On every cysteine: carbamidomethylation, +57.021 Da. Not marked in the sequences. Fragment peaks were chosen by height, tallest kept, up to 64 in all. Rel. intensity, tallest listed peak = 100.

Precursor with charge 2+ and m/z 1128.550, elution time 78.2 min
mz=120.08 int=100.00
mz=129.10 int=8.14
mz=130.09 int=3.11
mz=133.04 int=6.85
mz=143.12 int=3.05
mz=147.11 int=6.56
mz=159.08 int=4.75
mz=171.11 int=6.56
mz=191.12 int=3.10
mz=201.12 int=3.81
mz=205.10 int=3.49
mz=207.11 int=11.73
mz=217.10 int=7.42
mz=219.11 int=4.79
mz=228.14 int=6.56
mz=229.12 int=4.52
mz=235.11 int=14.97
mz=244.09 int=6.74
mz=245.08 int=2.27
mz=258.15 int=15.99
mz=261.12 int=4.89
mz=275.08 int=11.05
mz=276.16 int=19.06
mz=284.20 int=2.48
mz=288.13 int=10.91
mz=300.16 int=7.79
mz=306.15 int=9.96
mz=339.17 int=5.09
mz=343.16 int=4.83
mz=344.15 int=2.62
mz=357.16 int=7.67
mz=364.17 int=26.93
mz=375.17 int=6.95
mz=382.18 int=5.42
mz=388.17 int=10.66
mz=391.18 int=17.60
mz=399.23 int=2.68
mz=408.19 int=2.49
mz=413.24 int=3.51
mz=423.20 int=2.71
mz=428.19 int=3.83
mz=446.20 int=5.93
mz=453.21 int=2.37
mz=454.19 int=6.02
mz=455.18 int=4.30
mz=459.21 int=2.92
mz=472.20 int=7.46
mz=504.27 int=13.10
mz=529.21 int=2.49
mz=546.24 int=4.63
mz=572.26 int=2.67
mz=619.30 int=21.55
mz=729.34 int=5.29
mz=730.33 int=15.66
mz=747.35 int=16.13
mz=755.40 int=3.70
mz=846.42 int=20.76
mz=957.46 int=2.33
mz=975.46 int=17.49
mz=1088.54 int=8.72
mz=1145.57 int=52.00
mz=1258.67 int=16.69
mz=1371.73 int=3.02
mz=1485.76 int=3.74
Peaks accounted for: F immonium (120.08), y1-18 (129.10), y1-17 (130.09), C(cam) immonium (133.04), int. LG-28 (143.12), y1 (147.11), int. AS (159.08), int. LG (171.11), int. FA-28 (191.12), int. EV-28 (201.12), a2 (207.11), b2-18 (217.10), int. FA (219.11), int. NL (228.14), int. EV (229.12), b2 (235.11), int. QD (244.09), int. DE (245.08), y2-18 (258.15), int. CN (275.08), y2 (276.16), int. LLG (284.20), int. SFA-18 (288.13), int. GLE (300.16), int. SFA (306.15), int. VQD (343.16), int. DLD (344.15), b3-18 (364.17), b3 (382.18), int. CNL (388.17), y3 (391.18), int. GLEV (399.23), int. LGLE (413.24), b4 (453.21), int. EVQD (472.20), y4 (504.27), y5 (619.30), y6-18 (729.34), y6-17 (730.33), y6 (747.35), y7 (846.42), y8-18 (957.46), y8 (975.46), y9 (1088.54), y10 (1145.57), y11 (1258.67), y12 (1371.73)
Peptide call: FSFASACNLLGLEVQDLDEK
Estimated confidence: 99%
Monoisotopic mass: 2255.0780 Da; Matched intensity: 88%; Bonds covered: 15 of 19; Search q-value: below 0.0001; Measured neutral mass: 2255.085 Da; Residues whose order the peaks leave open: F1-S2, S5-N8

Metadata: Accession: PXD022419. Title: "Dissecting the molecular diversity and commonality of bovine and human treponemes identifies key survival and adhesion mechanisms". Sample conditions: material: cell pellet. Peptides were generated by digestion with trypsin. The instrument used was Q Exactive.